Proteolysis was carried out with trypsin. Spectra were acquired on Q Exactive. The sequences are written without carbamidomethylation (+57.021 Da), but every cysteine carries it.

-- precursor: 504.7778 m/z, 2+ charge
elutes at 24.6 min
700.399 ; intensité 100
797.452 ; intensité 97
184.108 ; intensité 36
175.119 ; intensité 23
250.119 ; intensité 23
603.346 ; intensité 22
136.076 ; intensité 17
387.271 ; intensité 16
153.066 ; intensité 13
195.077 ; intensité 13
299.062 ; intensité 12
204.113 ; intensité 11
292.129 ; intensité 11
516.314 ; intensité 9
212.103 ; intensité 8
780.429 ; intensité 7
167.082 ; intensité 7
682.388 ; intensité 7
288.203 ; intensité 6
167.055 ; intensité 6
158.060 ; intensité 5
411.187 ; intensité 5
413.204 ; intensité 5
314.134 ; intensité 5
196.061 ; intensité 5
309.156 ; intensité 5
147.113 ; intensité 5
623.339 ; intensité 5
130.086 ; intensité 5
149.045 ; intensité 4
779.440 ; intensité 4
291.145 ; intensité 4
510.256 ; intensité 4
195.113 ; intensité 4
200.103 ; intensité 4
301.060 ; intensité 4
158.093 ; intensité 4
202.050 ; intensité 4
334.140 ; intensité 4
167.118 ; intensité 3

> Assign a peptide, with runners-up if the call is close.
  NPPPSEVLR, 99%

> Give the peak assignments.
175.12 y1, 288.20 y2, 387.27 y3, 516.31 y4, 603.35 y5, 700.40 y6, 797.45 y7, 212.10 b2, 309.16 b3, 158.09 y1-NH3, 682.39 y6-H2O, 779.44 y7-H2O, 780.43 y7-NH3, 195.08 b2-NH3, 291.15 b3-H2O, 292.13 b3-NH3, 184.11 a2, 167.12 int. PP-CO, 195.11 int. PP, 314.13 int. PSE, 411.19 int. PPSE, 413.20 int. PSEV, 510.26 int. PPSEV, 623.34 int. PPSEVL

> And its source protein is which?
Paraoxonase (PON1, F7DTV1), residues 331 to 339.

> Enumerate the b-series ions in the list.
b2 and b3.